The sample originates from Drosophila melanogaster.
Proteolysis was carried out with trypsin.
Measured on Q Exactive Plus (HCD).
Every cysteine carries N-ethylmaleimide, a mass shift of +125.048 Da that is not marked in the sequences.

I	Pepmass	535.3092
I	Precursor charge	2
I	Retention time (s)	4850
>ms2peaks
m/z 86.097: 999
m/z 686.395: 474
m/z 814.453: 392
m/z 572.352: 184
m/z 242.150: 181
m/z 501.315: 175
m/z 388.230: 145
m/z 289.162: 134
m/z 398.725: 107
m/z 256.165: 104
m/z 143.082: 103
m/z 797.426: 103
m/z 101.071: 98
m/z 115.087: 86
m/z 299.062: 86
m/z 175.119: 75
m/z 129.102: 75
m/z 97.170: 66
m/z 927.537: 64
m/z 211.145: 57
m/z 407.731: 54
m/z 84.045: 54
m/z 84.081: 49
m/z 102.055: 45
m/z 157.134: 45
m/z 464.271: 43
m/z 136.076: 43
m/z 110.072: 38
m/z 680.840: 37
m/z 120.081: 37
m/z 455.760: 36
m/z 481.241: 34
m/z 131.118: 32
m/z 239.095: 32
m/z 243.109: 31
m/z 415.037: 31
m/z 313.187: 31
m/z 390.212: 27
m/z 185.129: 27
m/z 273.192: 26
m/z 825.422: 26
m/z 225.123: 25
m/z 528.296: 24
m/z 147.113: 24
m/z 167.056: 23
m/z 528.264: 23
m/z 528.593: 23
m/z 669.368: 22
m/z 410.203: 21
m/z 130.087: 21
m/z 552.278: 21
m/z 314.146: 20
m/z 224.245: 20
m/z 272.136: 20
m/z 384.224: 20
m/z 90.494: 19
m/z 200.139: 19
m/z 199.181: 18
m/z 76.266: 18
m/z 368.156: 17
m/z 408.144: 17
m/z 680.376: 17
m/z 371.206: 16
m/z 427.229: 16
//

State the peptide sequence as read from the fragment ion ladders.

The precursor m/z of 535.3092 at charge 2+ translates to a neutral mass of 1068.604 Da.

We read the y series from the C-terminus, starting from water plus a proton (19.018):
y1 175.119: +156.101 = R
y2 289.162: +114.043 = N
y3 388.230: +99.068 = V
y4 501.315: +113.085 = L/I
y5 572.352: +71.037 = A
y6 686.395: +114.043 = N
y7 814.453: +128.058 = Q
y8 927.537: +113.084 = L/I
Difference between MH+ and the last y ion: 142.07 = possibly A + A

b series, read from the N-terminus, starting from a proton (1.007):
b2 143.082: +142.075 = possibly A + A
b3 256.165: +113.083 = L/I
b4 384.224: +128.059 = Q

From these steps alone: <142.075>LQNALVNR. L is written for L/I.

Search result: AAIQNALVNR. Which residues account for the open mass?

- AA: calculated 142.074, observed 142.075
Total: 1068.604 Da calculated, 1068.604 Da from the precursor.

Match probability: 99%
Interpreted peaks:
- 84.045: Imm-Q-NH3
- 86.097: Imm-L/I
- 101.071: Imm-Q
- 115.087: a2
- 143.082: b2
- 157.134: AI-CO internal
- 175.119: y1
- 185.129: AI internal
- 242.150: IQ internal
- 243.109: QN internal
- 256.165: b3
- 272.136: y2-NH3
- 289.162: y2
- 313.187: AIQ internal
- 314.146: QNA internal
- 371.206: y3-NH3
- 384.224: b4
- 388.230: y3
- 407.731: y7++
- 427.229: AIQN internal
- 455.760: y8-NH3++
- 464.271: y8++
- 481.241: b5-NH3
- 501.315: y4
- 552.278: b6-NH3
- 572.352: y5
- 669.368: y6-NH3
- 686.395: y6
- 797.426: y7-NH3
- 814.453: y7
- 927.537: y8